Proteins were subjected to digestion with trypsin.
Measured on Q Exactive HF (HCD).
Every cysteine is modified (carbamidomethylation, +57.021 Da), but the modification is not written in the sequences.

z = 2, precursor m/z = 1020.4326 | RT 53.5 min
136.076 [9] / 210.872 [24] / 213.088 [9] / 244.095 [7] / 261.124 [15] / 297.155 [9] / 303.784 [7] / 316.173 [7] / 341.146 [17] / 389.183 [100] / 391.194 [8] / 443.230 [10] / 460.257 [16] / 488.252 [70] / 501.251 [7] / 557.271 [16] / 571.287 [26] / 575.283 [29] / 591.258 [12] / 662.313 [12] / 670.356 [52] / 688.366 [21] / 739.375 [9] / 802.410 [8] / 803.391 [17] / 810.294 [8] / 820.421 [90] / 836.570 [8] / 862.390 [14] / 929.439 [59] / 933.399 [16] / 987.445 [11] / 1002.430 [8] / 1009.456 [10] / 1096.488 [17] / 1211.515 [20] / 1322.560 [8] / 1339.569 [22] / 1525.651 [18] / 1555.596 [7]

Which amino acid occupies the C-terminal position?
That is arginine (R).

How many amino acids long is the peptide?
18 residues.

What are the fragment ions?
391.194 [y3 +ESR] | 662.313 [y6 +AEA] | 862.390 [y8 +AE] | 1009.456 [y9 +F] | 1096.488 [y10 +S] | 1211.515 [y11 +D] | 1339.569 [y12 +Q] | 1525.651 [y13 +W] | 933.399 [y16^2 +PDQ]

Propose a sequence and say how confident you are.
1) SSPDQWQDSFAEAEAESR (confident)

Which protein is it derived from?
Microtubule-actin cross-linking factor 1-like (LOC116304392, A0A6P8IUX8, Actinia tenebrosa), residues 4219 to 4236.